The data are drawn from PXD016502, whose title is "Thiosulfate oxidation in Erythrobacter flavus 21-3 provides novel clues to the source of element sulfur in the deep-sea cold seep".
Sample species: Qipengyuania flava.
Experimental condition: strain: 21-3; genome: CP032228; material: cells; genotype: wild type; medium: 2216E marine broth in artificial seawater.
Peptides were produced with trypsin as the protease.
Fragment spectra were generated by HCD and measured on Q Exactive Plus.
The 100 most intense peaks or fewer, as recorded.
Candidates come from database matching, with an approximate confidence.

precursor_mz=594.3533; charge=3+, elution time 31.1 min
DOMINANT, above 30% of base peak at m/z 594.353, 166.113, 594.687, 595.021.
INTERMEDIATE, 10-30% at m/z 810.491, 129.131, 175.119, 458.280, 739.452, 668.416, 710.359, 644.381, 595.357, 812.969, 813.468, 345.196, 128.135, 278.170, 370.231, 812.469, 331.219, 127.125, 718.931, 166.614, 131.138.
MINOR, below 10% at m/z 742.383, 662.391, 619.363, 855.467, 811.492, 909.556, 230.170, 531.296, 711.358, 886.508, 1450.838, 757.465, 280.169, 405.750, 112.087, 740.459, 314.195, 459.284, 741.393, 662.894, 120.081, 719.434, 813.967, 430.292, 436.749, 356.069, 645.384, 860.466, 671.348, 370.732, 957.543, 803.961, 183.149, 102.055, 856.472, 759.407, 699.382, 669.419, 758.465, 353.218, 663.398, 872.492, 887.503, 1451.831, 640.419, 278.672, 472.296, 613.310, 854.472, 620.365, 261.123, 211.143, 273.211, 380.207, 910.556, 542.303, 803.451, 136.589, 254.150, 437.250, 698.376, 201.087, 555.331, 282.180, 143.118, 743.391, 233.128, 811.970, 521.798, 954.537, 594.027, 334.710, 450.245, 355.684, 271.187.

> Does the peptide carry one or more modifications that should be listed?
Yes. Present: a TMT 6/10/11-plex tag on the N-terminus.

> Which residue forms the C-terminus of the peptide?
R = arginine.

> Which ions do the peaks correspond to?
175.119 (y1) | 331.219 (y2) | 166.113 (y2^2+) | 280.169 (y4^2+) | 759.407 (y6) | 380.207 (y6^2+) | 872.492 (y7) | 436.749 (y7^2+) | 521.798 (y9^2+) | 662.391 (y12^2+) | 718.931 (y13^2+) | 345.196 (b1) | 458.280 (b2) | 555.331 (b3) | 668.416 (b4) | 739.452 (b5) | 810.491 (b6) | 909.556 (b7) | 1450.838 (b12) | 803.961 (b13^2+) | 314.195 (y2-NH3) | 542.303 (y4-NH3) | 671.348 (y5-NH3) | 741.393 (y6-H2O) | 742.383 (y6-NH3) | 854.472 (y7-H2O) | 855.467 (y7-NH3) | 954.537 (y8-NH3) | 640.419 (a4) | 594.353 (p^3+) | 183.149 (int IP-CO) | 201.087 (int AE) | 211.143 (int IP) | 282.180 (int PLA) | 353.218 (int PLAA) | 102.055 (E immonium) | 112.087 (R-NH3 immonium) | 230.170 (intact tag) | 127.125 (reporter ion) | 128.135 (reporter ion) | 129.131 (reporter ion) | 131.138 (reporter ion) | 166.614 (y2^2+ isotope) | 437.250 (y7^2+ isotope) | 459.284 (b2 isotope) | 594.687 (p^3+ isotope) | 595.021 (p^3+ 2nd isotope) | 595.357 (p^3+ 3rd isotope) | 662.894 (y12^2+ isotope) | 663.398 (y12^2+ 2nd isotope) | 669.419 (b4 isotope) | 719.434 (y13^2+ isotope) | 740.459 (b5 isotope) | 743.391 (y6-NH3 isotope) | 811.492 (b6 isotope) | 856.472 (y7-NH3 isotope) | 910.556 (b7 isotope) | 1451.831 (b12 isotope)

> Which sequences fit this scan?
* [TMT6plex]-DIPLAAVLAELDRR, 0.99
Looks chimeric with: [TMT6plex]-AETLIEALPYFQR, 3+, precursor 594.00. Ions: 450.245 (y3) | 531.296 (b3) | 613.310 (y4) | 644.381 (b4) | 710.359 (y5) | 757.465 (b5) | 886.508 (b6) | 957.543 (b7)